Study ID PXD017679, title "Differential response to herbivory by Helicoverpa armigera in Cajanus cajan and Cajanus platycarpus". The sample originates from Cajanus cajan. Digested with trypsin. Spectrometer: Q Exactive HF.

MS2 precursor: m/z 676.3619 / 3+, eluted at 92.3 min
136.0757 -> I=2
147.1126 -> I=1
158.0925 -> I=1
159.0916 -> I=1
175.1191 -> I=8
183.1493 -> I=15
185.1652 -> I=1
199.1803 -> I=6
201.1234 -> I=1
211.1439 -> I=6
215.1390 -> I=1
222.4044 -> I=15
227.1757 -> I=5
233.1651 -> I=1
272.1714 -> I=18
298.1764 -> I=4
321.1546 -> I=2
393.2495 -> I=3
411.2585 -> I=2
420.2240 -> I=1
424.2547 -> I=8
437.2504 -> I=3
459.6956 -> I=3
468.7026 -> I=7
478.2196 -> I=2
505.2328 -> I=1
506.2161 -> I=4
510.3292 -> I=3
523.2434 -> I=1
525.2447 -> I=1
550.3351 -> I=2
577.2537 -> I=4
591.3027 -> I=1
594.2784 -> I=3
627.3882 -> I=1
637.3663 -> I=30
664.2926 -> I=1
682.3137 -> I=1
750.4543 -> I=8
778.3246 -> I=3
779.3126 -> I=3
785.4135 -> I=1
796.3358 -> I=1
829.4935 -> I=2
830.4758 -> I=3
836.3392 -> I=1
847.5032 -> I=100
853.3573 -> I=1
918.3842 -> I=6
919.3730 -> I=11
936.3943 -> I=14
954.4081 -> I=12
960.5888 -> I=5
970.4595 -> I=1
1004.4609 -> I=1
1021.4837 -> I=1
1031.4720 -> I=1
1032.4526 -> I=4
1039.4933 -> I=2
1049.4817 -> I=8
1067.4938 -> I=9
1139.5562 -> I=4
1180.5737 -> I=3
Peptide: QWAHASDGTLIPISIVYR [0.99]
Modifications: none
Calculated monoisotopic mass: 2026.0636 Da
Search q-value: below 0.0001
Species: Cajanus cajan
Precursor neutral mass: 2026.064 Da
Order not shown by the fragments: Q1-H4, S6-D7, V16-Y17
Peak labels: {"847.50": "y7", "637.37": "y5", "183.15": "IP-CO internal", "936.39": "b9-H2O", "954.41": "b9", "1067.49": "b10", "750.45": "y6", "1049.48": "b10-H2O", "175.12": "y1", "424.25": "y7++", "468.70": "b9-H2O++", "199.18": "LI-CO internal", "211.14": "IP internal", "960.59": "y8", "227.18": "LI internal", "506.22": "b4-NH3", "577.25": "b5-NH3", "298.18": "PIS internal", "778.32": "b7-H2O", "510.33": "PISIV internal", "594.28": "b5", "830.48": "y7-NH3", "1180.57": "b11", "779.31": "b7-NH3", "437.25": "y3", "1039.49": "a10", "411.26": "IPIS internal", "829.49": "y7-H2O", "321.15": "y2-NH3", "136.08": "imm Y", "550.34": "y4", "796.34": "b7", "215.14": "TL internal", "420.22": "y3-NH3", "525.24": "b10-H2O++", "853.36": "b8", "836.34": "b8-NH3", "505.23": "b4-H2O", "201.12": "IS internal", "523.24": "b4", "158.09": "y1-NH3", "159.09": "imm W"}